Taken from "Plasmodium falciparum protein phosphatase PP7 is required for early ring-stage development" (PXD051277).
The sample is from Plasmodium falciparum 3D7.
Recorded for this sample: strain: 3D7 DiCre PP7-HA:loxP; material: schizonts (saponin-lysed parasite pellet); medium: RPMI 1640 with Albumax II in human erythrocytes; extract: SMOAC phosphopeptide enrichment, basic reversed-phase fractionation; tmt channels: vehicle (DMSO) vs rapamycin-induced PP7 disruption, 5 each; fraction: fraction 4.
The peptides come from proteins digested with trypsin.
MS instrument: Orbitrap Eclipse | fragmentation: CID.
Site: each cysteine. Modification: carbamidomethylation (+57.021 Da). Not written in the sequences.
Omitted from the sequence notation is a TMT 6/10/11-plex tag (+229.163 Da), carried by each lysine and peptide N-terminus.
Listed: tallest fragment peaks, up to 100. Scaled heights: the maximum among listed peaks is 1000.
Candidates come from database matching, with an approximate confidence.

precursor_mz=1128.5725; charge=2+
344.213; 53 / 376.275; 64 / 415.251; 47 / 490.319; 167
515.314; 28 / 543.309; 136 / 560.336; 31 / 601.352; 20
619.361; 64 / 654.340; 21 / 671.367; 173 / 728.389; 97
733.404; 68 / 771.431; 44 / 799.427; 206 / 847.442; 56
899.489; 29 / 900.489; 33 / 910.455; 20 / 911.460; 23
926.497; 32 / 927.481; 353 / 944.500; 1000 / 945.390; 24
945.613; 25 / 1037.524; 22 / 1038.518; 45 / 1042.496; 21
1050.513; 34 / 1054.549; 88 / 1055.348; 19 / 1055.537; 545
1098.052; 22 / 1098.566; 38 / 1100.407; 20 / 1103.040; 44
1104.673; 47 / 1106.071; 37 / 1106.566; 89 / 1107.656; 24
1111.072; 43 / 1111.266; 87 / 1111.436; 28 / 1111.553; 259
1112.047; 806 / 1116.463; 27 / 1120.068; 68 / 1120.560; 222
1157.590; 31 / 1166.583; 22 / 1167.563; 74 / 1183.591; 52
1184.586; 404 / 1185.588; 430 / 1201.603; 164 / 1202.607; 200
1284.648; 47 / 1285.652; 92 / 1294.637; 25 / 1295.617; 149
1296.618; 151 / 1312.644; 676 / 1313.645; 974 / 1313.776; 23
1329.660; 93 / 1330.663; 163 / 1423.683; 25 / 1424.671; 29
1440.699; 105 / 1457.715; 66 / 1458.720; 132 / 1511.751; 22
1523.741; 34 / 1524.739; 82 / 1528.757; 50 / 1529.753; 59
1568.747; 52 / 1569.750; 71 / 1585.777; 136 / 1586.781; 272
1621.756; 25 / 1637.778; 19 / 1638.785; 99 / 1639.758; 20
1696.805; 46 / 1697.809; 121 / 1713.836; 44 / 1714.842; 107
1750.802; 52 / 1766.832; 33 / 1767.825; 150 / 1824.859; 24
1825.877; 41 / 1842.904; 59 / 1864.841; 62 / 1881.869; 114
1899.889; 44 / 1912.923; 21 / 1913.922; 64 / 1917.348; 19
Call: NAQQGAQQEQPNNENK, probability 99%
PTMs: only the fixed ones
Calculated mass: 2255.1296 Da
Mass error: +0.4 ppm
Backbone bonds with an ion: 15 of 15
From protein: Heat shock protein 70 (PF3D7_1134000, Q8II24)
Peptide ends: one end was not made by the enzyme
Peak labels:
344.21 → b1
376.28 → y1
415.25 → b2
490.32 → y2
515.31 → a3
543.31 → b3
601.35 → y3-H2O
619.36 → y3
654.34 → b4-NH3
671.37 → b4
728.39 → b5
733.40 → y4
771.43 → a6
799.43 → b6
847.44 → y5
899.49 → a7
900.49 → a7 iso1
910.46 → b7-NH3
911.46 → b7-NH3 iso1
926.50 → y6-H2O
927.48 → b7
944.50 → y6
1037.52 → b8-H2O
1038.52 → b8-NH3
1054.55 → y7-H2O
1055.54 → b8
1120.07 → prec-NH3++
1166.58 → b9-H2O
1167.56 → b9-NH3
1183.59 → y8-H2O
1184.59 → b9
1185.59 → b9 iso1
1201.60 → y8
1202.61 → y8 iso1
1284.65 → a10
1294.64 → b10-H2O
1295.62 → b10-NH3
1296.62 → b10-NH3 iso1
1312.64 → b10
1313.65 → b10 iso1
1329.66 → y9
1440.70 → y10-NH3
1457.72 → y10
1523.74 → b12
1528.76 → y11
1529.75 → y11 iso1
1568.75 → y12-NH3
1569.75 → y12-NH3 iso1
1585.78 → y12
1637.78 → b13
1696.81 → y13-NH3
1713.84 → y13
1766.83 → b14
1824.86 → y14-NH3
1825.88 → y14-NH3 iso1
1912.92 → y15